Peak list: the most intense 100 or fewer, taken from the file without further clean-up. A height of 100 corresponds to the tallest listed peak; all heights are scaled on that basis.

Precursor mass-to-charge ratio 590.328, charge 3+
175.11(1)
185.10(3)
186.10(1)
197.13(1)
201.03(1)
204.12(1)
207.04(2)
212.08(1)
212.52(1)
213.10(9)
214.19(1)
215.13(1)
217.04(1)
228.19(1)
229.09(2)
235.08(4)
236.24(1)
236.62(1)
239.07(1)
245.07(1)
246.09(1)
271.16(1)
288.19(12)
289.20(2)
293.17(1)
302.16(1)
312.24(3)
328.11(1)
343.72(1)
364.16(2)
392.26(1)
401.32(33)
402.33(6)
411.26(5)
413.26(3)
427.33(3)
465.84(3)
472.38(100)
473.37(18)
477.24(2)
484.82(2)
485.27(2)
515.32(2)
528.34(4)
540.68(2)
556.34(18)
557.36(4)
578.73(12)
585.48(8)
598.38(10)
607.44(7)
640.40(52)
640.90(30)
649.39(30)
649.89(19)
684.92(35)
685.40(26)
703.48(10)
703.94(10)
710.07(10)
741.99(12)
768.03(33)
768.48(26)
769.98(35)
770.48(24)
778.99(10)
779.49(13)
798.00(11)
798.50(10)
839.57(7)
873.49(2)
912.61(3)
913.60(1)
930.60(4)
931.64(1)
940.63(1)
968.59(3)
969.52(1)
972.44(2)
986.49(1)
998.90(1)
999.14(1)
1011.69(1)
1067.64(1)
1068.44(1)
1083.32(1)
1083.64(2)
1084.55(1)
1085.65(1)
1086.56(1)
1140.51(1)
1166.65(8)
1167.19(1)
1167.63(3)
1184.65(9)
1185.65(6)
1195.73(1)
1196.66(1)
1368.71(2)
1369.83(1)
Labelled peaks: 288.19 y2, 401.32 y3, 472.38 y4, 585.48 y5, 930.60 y8, 465.84 y8++, 607.44 y11++, 778.99 y14++, 213.10 b2, 312.24 b3, 427.33 b4, 556.34 b5, 839.57 b8, 968.59 b9, 1184.65 b11, 649.39 b12++, 1368.71 b13, 684.92 b13++, 798.00 b15++, 912.61 y8-H2O, 598.38 y11-H2O++, 769.98 y14-H2O++, 411.26 b8-H2O++, 1166.65 b11-H2O, 640.40 b12-H2O++, 185.10 a2, 528.34 a5, 402.33 y3 M+1, 473.37 y4 M+1, 557.36 b5 M+1, 913.60 y8-H2O M+1, 931.64 y8 M+1, 969.52 b9 M+1, 1185.65 b11 M+1, 1369.83 b13 M+1
Candidate sequences:
#1 VLVDEPSVEDTIAILR, secure
Modified residues: none
Share of listed intensity explained: 62%
Backbone bonds with an ion: 11 of 15
Source protein: Chaperone protein ClpB (clpB, A0A1E7YLA4)
Protein's organism: Acidithiobacillus caldus
Observed mass: 1767.962 Da
Order not fixed by the main ion series: V1-L2, P6-V8, D10-T11

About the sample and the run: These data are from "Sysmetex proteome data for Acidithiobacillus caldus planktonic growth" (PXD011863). This one is from Acidithiobacillus caldus. Part of a biomining project studying planktonic and mineral-attached (biofilm) cells of acidophilic bacteria during chalcopyrite bioleaching, alone or in combinations and inoculation orders. This dataset holds proteomes of planktonic Acidithiobacillus caldus cells. Conditions of this sample: material: planktonic cells. The enzyme used for digestion was trypsin. Recorded on LTQ Orbitrap Elite. Fragment tolerance: 0.5 m/z.